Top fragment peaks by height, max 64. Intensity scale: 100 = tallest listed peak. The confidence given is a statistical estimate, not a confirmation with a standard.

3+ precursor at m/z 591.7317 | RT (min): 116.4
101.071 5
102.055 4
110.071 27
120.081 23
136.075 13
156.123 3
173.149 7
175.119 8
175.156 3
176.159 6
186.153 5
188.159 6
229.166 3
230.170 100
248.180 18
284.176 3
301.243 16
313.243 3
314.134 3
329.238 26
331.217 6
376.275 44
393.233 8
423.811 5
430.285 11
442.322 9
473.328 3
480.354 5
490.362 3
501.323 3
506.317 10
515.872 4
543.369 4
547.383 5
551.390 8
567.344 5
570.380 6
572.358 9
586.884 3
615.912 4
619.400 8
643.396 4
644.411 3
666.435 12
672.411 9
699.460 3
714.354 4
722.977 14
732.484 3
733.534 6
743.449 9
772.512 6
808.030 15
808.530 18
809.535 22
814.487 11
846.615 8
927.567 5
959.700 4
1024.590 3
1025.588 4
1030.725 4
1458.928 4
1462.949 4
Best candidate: [+229.1629]-VITEAAILK[+229.1629]K[+229.1629] [very strong]
Calculated monoisotopic mass: 1772.1744 Da | Error: -0.6 ppm | Backbone bonds with an ion: 9 of 9
Peak labels:
ion	m/z
y1	376.275
y2	733.534
y3	846.615
y3++	423.811
y4	959.700
y4++	480.354
y5++	515.872
y6++	551.390
y7++	615.912
y8++	666.435
y9++	722.977
b1	329.238
b2	442.322
b3	543.369
b4	672.411
b5	743.449
b6	814.487
b7	927.567
b9++	699.460
a1	301.243
imm. E	102.055
tag ion	230.170

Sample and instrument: This sample is of Mus musculus origin. Sample conditions: material: primary lung fibroblasts; tmt channels: control, hypoosmotic, hyperosmotic, low temperature, high temperature (duplicates) mixed in one run. The proteins were cleaved with trypsin. Spectra were acquired by HCD fragmentation; the instrument was Q Exactive.